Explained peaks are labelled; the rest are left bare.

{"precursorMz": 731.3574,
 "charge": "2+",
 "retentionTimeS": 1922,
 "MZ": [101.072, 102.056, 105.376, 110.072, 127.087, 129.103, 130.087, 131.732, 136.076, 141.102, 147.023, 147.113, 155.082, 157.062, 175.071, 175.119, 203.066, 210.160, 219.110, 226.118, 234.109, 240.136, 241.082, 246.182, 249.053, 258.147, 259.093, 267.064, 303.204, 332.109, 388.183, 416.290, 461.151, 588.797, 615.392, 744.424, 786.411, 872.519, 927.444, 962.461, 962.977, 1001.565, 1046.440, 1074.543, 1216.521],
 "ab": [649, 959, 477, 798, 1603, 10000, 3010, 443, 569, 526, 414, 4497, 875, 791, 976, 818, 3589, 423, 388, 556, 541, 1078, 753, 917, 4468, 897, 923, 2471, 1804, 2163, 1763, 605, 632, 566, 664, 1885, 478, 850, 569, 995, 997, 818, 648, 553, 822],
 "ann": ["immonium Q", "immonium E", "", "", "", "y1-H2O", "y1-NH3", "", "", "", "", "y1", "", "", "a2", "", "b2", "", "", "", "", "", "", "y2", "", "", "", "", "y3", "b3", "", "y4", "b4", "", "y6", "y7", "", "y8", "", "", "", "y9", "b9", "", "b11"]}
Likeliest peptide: SDEEEKEAQLGVK
Match probability: 0.99
Modifications: none
Calculated monoisotopic mass: 1460.6995 Da
Precursor error: +0.5 ppm

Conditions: Taxonomy: Homo sapiens. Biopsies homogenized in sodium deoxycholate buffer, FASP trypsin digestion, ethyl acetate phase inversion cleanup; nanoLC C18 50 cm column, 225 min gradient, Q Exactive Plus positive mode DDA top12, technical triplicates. Sample details: material: colon mucosa biopsy (sigmoid); clinical group: ulcerative colitis (non-inflamed tissue); method: nanoLC C18, Q Exactive Plus, positive DDA, label-free. Precursors were fragmented using HCD.